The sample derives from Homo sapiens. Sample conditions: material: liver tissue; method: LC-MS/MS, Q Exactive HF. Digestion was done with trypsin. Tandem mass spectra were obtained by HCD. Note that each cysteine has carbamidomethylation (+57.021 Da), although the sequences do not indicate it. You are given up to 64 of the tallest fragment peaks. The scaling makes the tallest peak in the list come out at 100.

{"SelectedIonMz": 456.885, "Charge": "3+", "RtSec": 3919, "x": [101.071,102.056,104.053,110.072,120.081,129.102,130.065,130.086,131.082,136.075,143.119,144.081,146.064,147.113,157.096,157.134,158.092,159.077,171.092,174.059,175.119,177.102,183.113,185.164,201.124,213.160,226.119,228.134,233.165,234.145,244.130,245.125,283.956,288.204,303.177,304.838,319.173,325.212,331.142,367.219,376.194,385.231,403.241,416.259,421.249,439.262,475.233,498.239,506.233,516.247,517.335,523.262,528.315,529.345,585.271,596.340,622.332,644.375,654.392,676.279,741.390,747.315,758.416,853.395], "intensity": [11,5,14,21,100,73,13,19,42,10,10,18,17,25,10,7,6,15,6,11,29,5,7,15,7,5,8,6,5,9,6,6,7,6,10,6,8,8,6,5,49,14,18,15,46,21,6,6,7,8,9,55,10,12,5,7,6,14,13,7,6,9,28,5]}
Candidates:
1. [Acetyl]-MDKVCAVFGGSR	99%
Calculated monoisotopic mass: 1367.6326 Da
Intensity explained: 36%
Bond coverage: 8 of 11
Protein: 3-oxoacyl-[acyl-carrier-protein] reductase (CBR4, Q8N4T8)
Observed mass: 1367.633 Da
Assigned peaks:
m/z 104.05: imm M
m/z 120.08: imm F
m/z 146.06: a1
m/z 158.09: y1-NH3
m/z 174.06: b1
m/z 175.12: y1
m/z 245.13: y2-NH3
m/z 319.17: y3
m/z 331.14: int VCA
m/z 376.19: y4
m/z 498.24: b4-H2O
m/z 506.23: y5-NH3
m/z 516.25: b4
m/z 523.26: y5
m/z 622.33: y6
m/z 676.28: b5
m/z 747.32: b6
m/z 853.40: y8